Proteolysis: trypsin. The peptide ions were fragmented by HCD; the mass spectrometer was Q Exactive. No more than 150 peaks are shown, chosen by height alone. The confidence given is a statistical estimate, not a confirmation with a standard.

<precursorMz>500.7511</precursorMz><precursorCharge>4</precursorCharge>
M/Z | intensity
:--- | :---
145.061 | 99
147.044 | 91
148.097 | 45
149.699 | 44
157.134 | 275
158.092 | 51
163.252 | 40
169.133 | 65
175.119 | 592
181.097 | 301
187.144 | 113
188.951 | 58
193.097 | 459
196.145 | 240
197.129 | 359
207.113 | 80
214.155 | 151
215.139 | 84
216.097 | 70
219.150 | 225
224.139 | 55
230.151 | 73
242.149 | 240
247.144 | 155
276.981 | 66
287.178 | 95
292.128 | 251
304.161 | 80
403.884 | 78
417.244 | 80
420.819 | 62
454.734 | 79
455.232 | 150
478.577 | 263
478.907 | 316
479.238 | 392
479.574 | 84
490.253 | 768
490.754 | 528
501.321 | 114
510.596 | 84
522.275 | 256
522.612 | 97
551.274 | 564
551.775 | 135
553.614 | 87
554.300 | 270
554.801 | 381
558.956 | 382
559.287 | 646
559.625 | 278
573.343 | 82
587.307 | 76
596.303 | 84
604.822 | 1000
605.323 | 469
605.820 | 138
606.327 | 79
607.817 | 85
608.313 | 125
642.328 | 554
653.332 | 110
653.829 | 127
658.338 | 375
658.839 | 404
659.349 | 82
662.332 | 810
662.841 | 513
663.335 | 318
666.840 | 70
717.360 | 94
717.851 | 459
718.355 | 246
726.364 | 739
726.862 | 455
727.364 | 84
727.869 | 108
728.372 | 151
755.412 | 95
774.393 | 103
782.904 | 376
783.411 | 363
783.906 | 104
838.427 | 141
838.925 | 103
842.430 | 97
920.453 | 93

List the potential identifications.
SGYQLQDTKAYGDRIER [0.99]

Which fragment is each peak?
y1 +R at 175.119 | y2 +E at 304.161 | y3 +I at 417.244 | y4 +R at 573.343 | y4++ at 287.178 | y7++ +YGD at 454.734 | y8++ +A at 490.253 | y9++ +K at 554.300 | y10++ +T at 604.822 | y11++ +D at 662.332 | y12++ +Q at 726.364 | y13++ +L at 782.904 | y13+++ at 522.275 | b2 +SG at 145.061 | y1-NH3 at 158.092 | y6-NH3 at 728.372 | y10-NH3++ at 596.303 | y11-H2O++ at 653.332 | y11-NH3++ at 653.829 | y12-H2O++ at 717.360 | y12-NH3++ at 717.851 | y13-NH3++ at 774.393 | y14-NH3++ at 838.427 | QL-CO internal at 214.155 | TK internal at 230.151 | QL internal at 242.149 | YQ internal at 292.128 | y8++ iso1 at 490.754 | y13+++ iso1 at 522.612 | y10++ iso1 at 605.323 | y10++ iso2 at 605.820 | y10++ iso3 at 606.327 | y12-NH3++ iso1 at 718.355 | y12++ iso1 at 726.862 | y12++ iso2 at 727.364 | y12++ iso3 at 727.869 | y13++ iso1 at 783.411 | y13++ iso2 at 783.906 | y14-NH3++ iso1 at 838.925

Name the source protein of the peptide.
Endoplasmin (LOC106561706, A0A1S3KS25), residues 726 to 742.

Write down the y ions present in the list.
y1, y2, y3, y4, y7, y8, y9, y10, y11, y12 and y13.